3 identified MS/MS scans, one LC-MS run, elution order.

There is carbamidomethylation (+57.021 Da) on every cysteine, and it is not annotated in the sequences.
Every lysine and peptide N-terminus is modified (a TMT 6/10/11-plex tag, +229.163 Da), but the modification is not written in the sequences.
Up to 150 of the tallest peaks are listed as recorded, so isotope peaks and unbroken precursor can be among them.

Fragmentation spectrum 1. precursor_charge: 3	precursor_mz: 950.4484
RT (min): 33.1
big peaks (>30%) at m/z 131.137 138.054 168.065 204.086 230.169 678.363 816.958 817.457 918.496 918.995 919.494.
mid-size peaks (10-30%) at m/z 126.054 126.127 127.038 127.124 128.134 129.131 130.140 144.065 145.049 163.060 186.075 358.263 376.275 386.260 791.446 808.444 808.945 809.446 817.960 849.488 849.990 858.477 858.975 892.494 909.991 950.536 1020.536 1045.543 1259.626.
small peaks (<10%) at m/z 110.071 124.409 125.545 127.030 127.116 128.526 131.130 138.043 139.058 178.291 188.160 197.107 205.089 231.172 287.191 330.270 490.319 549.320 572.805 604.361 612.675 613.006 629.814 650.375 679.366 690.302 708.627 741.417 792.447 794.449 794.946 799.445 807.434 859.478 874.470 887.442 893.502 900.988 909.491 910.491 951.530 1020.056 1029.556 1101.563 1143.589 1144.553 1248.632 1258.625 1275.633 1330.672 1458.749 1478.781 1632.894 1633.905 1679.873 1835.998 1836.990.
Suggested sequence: GVYELTHNN(+1216.42)K
Posterior probability: 0.90
Other candidates: nothing close
Monoisotopic mass: 2848.3266 Da
Precursor mass error: -1.1 ppm
Intensity explained: 67%
Stretches of unproven order: none
Matched peaks:
| m/z | ion |
|---|---|
| 918.995 | Y1(2+)+i |
| 138.054 | oxonium HexNAc fragment |
| 204.086 | oxonium HexNAc |
| 918.496 | Y1(2+) |
| 230.169 | cleaved tag |
| 816.958 | Y0(2+) |
| 168.065 | oxonium HexNAc-2H2O |
| 817.457 | Y0(2+)+i |
| 678.363 | b4 |
| 131.137 | tag reporter |
| 919.494 | Y1(2+)+2i |
| 126.127 | tag reporter |
| 127.124 | tag reporter |
| 186.075 | oxonium HexNAc-H2O |
| 791.446 | b5 |
| 130.140 | tag reporter |
| 129.131 | tag reporter |
| 128.134 | tag reporter |
| 376.275 | y1 |
| 892.494 | b6 |
| 386.260 | b2 |
| 817.960 | Y0(2+)+2i |
| 358.263 | a2 |
| 144.065 | oxonium HexNAc fragment |
| 287.191 | b1 |
| 893.502 | b6+i |
| 1836.990 | Y1+i |
| 110.071 | H immonium |
| 1143.589 | b8 |
| 1633.905 | Y0+i |
| 549.320 | b3 |
| 741.417 | y4 |
| 679.366 | b4+i |
| 792.447 | b5+i |
| 490.319 | y2 |
| 1632.894 | Y0 |
| 1029.556 | b7 |
| 139.058 | oxonium HexNAc fragment+i |
| 231.172 | cleaved tag+i |
| 604.361 | y3 |
| 612.675 | Y1(3+) |
| 1835.998 | Y1 |
| 205.089 | oxonium HexNAc+i |
| 613.006 | Y1(3+)+i |

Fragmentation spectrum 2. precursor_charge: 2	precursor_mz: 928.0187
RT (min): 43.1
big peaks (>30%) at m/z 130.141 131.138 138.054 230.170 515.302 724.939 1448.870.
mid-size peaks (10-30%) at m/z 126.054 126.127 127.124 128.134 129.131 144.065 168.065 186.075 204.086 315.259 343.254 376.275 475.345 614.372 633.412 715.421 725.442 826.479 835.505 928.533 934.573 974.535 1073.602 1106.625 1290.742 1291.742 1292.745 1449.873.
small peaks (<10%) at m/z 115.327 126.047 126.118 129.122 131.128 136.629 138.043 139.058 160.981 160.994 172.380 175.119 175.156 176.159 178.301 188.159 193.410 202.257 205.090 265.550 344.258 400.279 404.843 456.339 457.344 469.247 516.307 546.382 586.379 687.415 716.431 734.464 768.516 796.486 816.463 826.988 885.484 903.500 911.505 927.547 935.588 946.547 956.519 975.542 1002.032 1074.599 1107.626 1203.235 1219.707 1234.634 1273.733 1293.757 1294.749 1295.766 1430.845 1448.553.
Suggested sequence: IGDVTTSAVK and O-linked sugar of composition HexNAc2 (+406.159 Da), position not fixed by the fragments
Posterior probability: 0.90
Other candidates: nothing close
Matched peaks:
| m/z | ion |
|---|---|
| 724.939 | Y0(2+) |
| 138.054 | oxonium HexNAc fragment |
| 1448.870 | Y0 |
| 515.302 | b3 |
| 230.170 | cleaved tag |
| 131.138 | tag reporter |
| 130.141 | tag reporter |
| 168.065 | oxonium HexNAc-2H2O |
| 126.127 | tag reporter |
| 376.275 | y1 |
| 725.442 | Y0(2+)+i |
| 204.086 | oxonium HexNAc |
| 186.075 | oxonium HexNAc-H2O |
| 129.131 | tag reporter |
| 128.134 | tag reporter |
| 127.124 | tag reporter |
| 1449.873 | Y0+i |
| 934.573 | y7 |
| 826.479 | Y1(2+) |
| 343.254 | b1 |
| 1073.602 | b9 |
| 1106.625 | y9 |
| 144.065 | oxonium HexNAc fragment |
| 475.345 | y2 |
| 974.535 | b8 |
| 315.259 | a1 |
| 633.412 | y4 |
| 614.372 | b4 |
| 835.505 | y6 |
| 715.421 | b5 |
| 734.464 | y5 |
| 903.500 | b7 |
| 546.382 | y3 |
| 816.463 | b6 |
| 1107.626 | y9+i |
| 826.988 | Y1(2+)+i |
| 956.519 | b8-H2O |
| 516.307 | b3+i |
| 885.484 | b7-H2O |
| 716.431 | b5+i |
| 1074.599 | b9+i |
| 975.542 | b8+i |
| 139.058 | oxonium HexNAc fragment+i |
| 344.258 | b1+i |
| 126.118 | tag reporter |
| 400.279 | b2 |
| 586.379 | a4 |
| 205.090 | oxonium HexNAc+i |

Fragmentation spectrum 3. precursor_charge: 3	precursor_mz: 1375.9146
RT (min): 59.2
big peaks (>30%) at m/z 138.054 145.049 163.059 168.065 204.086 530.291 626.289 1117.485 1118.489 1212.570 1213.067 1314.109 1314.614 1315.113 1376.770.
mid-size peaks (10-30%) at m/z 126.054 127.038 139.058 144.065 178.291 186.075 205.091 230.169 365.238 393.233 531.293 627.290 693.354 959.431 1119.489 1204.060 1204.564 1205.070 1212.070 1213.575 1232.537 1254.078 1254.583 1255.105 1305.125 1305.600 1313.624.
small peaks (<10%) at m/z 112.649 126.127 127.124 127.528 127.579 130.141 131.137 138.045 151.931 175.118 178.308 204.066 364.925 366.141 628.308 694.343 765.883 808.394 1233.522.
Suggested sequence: YHYN(+1702.58)GTLLDGTAFDNSYSR
Posterior probability: 0.90
Other candidates: nothing close
Monoisotopic mass: 4124.7206 Da
Precursor mass error: +0.3 ppm
Intensity explained: 60%
Source protein: Peptidyl-prolyl cis-trans isomerase FKBP10 (Fkbp10, Q61576)
Stretches of unproven order: N4-D9, G10-T11, A12-D14, N15-S18
Matched peaks:
| m/z | ion |
|---|---|
| 204.086 | oxonium HexNAc |
| 138.054 | oxonium HexNAc fragment |
| 1117.485 | y10 |
| 1118.489 | y10+i |
| 626.289 | y5 |
| 168.065 | oxonium HexNAc-2H2O |
| 1212.570 | Y0(2+)+i |
| 1213.067 | Y0(2+)+2i |
| 530.291 | b2 |
| 393.233 | b1 |
| 230.169 | cleaved tag |
| 186.075 | oxonium HexNAc-H2O |
| 1213.575 | Y0(2+)+3i |
| 1119.489 | y10+2i |
| 627.290 | y5+i |
| 1313.624 | Y1(2+) |
| 1212.070 | Y0(2+) |
| 365.238 | a1 |
| 693.354 | b3 |
| 531.293 | b2+i |
| 205.091 | oxonium HexNAc+i |
| 144.065 | oxonium HexNAc fragment |
| 139.058 | oxonium HexNAc fragment+i |
| 959.431 | y8 |
| 127.124 | tag reporter |
| 808.394 | Y0(3+) |
| 131.137 | tag reporter |
| 366.141 | oxonium HexHexNAc |
| 126.127 | tag reporter |
| 175.118 | y1 |
| 130.141 | tag reporter |

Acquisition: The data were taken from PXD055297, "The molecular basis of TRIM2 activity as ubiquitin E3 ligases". Organisms in this study: Homo sapiens and Mus musculus. Sample details: method: TMT isobaric labelling, high pH reversed-phase fractionation, nanoLC-MS/MS DDA; fraction: fraction 11. The protein sample was treated with trypsin for digestion. How were the ions fragmented? By HCD.